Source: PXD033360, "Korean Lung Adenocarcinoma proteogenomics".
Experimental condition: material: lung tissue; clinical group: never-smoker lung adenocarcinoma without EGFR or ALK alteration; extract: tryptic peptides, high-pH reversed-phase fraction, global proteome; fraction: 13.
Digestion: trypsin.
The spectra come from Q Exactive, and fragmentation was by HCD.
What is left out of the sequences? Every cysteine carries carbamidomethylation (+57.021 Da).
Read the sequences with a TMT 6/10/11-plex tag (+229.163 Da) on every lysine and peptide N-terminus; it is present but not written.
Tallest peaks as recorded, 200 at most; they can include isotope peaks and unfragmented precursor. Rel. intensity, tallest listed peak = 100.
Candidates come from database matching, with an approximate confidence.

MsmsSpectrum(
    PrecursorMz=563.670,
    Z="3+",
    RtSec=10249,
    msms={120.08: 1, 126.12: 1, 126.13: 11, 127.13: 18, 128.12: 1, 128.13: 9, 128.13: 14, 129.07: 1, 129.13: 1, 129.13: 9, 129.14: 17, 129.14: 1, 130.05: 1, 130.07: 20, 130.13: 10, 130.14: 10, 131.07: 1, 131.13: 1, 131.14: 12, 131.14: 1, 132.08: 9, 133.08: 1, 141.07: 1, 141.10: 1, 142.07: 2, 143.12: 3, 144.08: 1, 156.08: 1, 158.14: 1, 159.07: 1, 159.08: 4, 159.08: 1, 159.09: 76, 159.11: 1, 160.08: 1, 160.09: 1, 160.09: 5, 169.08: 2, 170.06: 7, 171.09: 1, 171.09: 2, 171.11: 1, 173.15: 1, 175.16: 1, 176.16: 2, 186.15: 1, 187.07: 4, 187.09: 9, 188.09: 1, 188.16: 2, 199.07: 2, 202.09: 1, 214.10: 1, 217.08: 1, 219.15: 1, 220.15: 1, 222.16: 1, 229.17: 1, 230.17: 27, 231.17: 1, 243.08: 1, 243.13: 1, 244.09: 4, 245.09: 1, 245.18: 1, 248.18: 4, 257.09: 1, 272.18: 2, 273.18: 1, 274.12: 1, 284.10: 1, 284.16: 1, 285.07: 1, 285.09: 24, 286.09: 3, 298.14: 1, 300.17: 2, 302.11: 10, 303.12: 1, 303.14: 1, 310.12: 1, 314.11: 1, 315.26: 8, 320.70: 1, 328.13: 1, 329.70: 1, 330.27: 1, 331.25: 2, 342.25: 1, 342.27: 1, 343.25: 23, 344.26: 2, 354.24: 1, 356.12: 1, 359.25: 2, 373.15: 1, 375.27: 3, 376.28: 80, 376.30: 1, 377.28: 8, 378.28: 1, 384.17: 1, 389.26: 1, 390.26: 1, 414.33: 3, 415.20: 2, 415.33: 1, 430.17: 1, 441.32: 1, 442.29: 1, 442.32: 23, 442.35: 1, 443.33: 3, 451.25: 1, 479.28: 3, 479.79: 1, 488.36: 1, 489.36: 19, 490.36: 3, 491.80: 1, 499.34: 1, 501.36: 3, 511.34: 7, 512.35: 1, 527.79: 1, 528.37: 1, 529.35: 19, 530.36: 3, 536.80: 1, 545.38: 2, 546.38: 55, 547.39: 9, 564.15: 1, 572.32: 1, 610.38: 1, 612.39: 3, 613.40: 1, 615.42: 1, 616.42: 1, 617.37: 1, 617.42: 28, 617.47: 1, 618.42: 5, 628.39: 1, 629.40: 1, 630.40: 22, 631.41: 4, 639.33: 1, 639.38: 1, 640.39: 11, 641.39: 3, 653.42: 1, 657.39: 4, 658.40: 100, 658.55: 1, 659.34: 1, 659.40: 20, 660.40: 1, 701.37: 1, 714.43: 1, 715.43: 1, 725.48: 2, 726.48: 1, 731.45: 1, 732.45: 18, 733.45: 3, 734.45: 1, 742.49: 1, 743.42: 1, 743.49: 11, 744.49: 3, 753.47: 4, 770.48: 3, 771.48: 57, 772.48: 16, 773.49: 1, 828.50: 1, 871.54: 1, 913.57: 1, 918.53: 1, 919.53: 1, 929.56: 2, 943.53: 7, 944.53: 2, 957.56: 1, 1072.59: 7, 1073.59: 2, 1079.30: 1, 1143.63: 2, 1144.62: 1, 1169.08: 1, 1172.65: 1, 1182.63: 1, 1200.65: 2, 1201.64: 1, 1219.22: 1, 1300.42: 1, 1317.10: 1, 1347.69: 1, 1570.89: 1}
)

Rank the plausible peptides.
LVSELWDAGIK - secure

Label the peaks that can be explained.
658.40 -> b4, 376.28 -> y1, 159.09 -> imm. W, 771.48 -> b5, 546.38 -> y3, 617.42 -> y4, 230.17 -> intact tag, 442.32 -> b2, 343.25 -> b1, 630.40 -> a4, 659.40 -> b4 iso1, 489.36 -> y2, 529.35 -> b3, 732.45 -> y5, 127.13 -> reporter ion, 129.14 -> reporter ion, 772.48 -> b5 iso1, 128.13 -> reporter ion, 131.14 -> reporter ion, 743.49 -> a5, 640.39 -> b4-H2O, 126.13 -> reporter ion, 302.11 -> int WD, 130.14 -> reporter ion, 130.13 -> reporter ion, 128.13 -> reporter ion, 129.13 -> reporter ion, 547.39 -> y3 iso1, 315.26 -> a1, 377.28 -> y1 iso1, 511.34 -> b3-H2O, 1072.59 -> b7, 618.42 -> y4 iso1, 753.47 -> b5-H2O, 159.08 -> int DA-CO, 187.07 -> int DA, 631.41 -> a4 iso1, 244.09 -> int DAG, 490.36 -> y2 iso1, 443.33 -> b2 iso1, 733.45 -> y5 iso1, 414.33 -> a2, 744.49 -> a5 iso1, 530.36 -> b3 iso1, 501.36 -> a3, 143.12 -> int GI-CO, 641.39 -> b4-H2O iso1, 1073.59 -> b7 iso1, 1200.65 -> b9, 344.26 -> b1 iso1, 415.20 -> int LWD, 300.17 -> int LW, 359.25 -> y1-NH3, 199.07 -> int SE-H2O, 929.56 -> a6, 272.18 -> int LW-CO, 1143.63 -> b8, 714.43 -> y5-H2O, 918.53 -> y6, 957.56 -> b6, 528.37 -> y3-H2O, 512.35 -> b3-H2O iso1, 1182.63 -> b9-H2O, 660.40 -> b4 iso2, 773.49 -> b5 iso2, 231.17 -> intact tag iso1, 1144.62 -> b8 iso1, 217.08 -> int SE, 919.53 -> y6 iso1, 245.18 -> y2^2, 303.12 -> int WD iso1, 415.33 -> a2 iso1, 274.12 -> int WD-CO, 126.12 -> reporter ion, 131.13 -> reporter ion, 128.12 -> reporter ion, 378.28 -> y1 iso2, 129.13 -> reporter ion, 373.15 -> int WDA, 131.14 -> reporter ion, 129.14 -> reporter ion, 243.13 -> int EL, 1172.65 -> a9, 430.17 -> int WDAG, 129.07 -> int AG, 245.09 -> int DAG iso1, 572.32 -> y8-NH3^2, 451.25 -> y6-NH3^2, 171.11 -> int GI

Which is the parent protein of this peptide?
Histidine--tRNA ligase, cytoplasmic (HARS1, P12081), residues 427 to 437.

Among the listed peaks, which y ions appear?
y1, y2, y3, y4, y5 and y6.

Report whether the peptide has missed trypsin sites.
There are none.